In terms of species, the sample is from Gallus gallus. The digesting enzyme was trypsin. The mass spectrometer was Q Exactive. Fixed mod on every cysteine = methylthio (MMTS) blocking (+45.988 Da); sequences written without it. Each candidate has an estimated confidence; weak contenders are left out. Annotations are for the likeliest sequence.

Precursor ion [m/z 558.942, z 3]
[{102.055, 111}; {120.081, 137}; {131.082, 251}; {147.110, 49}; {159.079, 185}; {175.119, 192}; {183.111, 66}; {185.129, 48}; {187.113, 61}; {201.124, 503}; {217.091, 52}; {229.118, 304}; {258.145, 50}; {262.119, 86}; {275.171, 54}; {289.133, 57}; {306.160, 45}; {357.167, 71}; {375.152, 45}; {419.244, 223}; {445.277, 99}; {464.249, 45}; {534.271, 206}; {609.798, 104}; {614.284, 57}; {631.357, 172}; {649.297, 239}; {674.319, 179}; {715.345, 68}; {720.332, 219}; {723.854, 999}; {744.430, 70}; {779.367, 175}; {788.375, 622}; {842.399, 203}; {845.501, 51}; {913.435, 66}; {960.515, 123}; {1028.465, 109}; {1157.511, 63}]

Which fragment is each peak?
- 175.119: y1+ +R
- 306.160: y2+ +M
- 419.244: y3+ +I
- 534.271: y4+ +D
- 649.297: y5+ +D
- 720.332: y6+ +A
- 609.798: y10++
- 674.319: y11++ +E
- 723.854: y12++ +V
- 788.375: y13++ +E
- 229.118: b2+ +VE
- 842.399: b7+
- 289.133: y2-NH3+
- 715.345: y12-NH3++
- 779.367: y13-H2O++
- 201.124: a2+
- 185.129: int LA
- 102.055: imm. E

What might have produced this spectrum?
- VEVERDNLADDIMR, very high
Likely interfering peptide: SADTLWGIQK/2 at m/z 559.80, with y2+ 275.171, b4+ 375.152, y4+ 445.277, y5+ 631.357, y8+ 960.515